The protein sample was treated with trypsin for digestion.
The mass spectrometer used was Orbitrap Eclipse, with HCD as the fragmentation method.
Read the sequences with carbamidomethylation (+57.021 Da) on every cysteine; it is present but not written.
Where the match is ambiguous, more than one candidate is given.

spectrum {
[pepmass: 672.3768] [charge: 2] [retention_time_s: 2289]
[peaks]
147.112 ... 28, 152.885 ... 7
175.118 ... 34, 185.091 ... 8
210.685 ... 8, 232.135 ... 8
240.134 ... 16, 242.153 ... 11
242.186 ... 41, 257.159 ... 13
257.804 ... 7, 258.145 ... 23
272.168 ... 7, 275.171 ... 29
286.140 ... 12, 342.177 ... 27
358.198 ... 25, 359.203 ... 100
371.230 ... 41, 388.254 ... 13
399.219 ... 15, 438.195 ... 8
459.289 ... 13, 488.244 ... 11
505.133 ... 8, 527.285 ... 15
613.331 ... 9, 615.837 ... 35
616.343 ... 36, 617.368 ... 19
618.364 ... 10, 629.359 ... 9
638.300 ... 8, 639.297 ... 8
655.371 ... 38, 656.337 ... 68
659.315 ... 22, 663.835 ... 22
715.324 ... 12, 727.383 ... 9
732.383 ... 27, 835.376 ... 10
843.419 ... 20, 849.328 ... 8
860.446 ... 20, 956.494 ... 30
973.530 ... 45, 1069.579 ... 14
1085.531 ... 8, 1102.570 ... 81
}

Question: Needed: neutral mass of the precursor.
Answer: By the relation M = (m/z − 1.00728) × 2, M is 1342.739 Da.

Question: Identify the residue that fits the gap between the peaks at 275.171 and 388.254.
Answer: The spacing of 113.083 matches leucine or isoleucine (L/I), whose residue mass is 113.084.

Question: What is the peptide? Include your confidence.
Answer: LKELQDSAAIQK
Estimated confidence: 99%
Could also be: nothing close

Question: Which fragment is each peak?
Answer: 147.112 y1, 242.186 b2, 257.159 y2-H2O, 258.145 y2-NH3, 275.171 y2, 371.230 b3, 388.254 y3, 459.289 y4, 615.837 y11++, 616.343 y11++ isotope, 617.368 y6, 732.383 y7, 843.419 y8-NH3, 860.446 y8, 956.494 b9, 973.530 y9, 1069.579 b10, 1085.531 y10-NH3, 1102.570 y10

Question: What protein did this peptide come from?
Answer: Monoacylglycerol lipase ABHD6 (Abhd6, A0A9J7F095), residues 240 to 251 (other genes whose proteins hold it: 1).

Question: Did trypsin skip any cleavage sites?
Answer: Cleavage did not occur after K2; the total is 1.

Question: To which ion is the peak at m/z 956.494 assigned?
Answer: m/z 956.494 corresponds to b9, i.e. the first 9 residues (LKELQDSAA), charge 1+.